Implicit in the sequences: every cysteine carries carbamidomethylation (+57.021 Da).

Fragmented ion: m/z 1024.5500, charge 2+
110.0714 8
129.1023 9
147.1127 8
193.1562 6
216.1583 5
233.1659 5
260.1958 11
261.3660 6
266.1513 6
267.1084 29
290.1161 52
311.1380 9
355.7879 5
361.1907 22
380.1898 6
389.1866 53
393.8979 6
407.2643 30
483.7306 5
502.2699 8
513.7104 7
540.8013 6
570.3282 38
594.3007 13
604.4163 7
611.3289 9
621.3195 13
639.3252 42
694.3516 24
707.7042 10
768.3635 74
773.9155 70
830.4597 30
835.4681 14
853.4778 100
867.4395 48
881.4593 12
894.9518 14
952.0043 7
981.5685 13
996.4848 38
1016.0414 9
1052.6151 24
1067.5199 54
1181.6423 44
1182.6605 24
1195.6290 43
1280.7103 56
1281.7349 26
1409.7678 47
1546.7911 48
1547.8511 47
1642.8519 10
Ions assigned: y(7) = 853.48, b(7) = 768.36, y(13)++ = 773.92, y(11) = 1280.71, b(10) = 1067.52, b(4) = 389.19, b(3) = 290.12, b(8) = 867.44, y(12) = 1409.77, y(10) = 1181.64, b(11) = 1195.63, b(6) = 639.33, b(9) = 996.48, y(4) = 570.33, y(14)++ = 830.46, y(3) = 407.26, int(HQ(deam)) = 267.11, y(9) = 1052.62, a(4) = 361.19, y(7)-H2O = 835.47, b(16)++ = 894.95, b(6)-H2O = 621.32, y(8) = 981.57, y(2) = 260.20, int(YF) = 311.14, a(6) = 611.33, y(1)-H2O = 129.10, parent-NH3++ = 1016.04, b(5) = 502.27, immonium H = 110.07, y(1) = 147.11, int(IHQ(deam)) = 380.19
Call: TGMVIHQ(deam)VEAKPSVYFIK
Chance of being right: 99%
Matched intensity: 78%
Measured neutral mass: 2047.085 Da
Order not fixed by the main ion series: T1-M3, P12-V14

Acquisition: The biological source of the sample is Homo sapiens. Digestion: trypsin. Fragmentation used: HCD.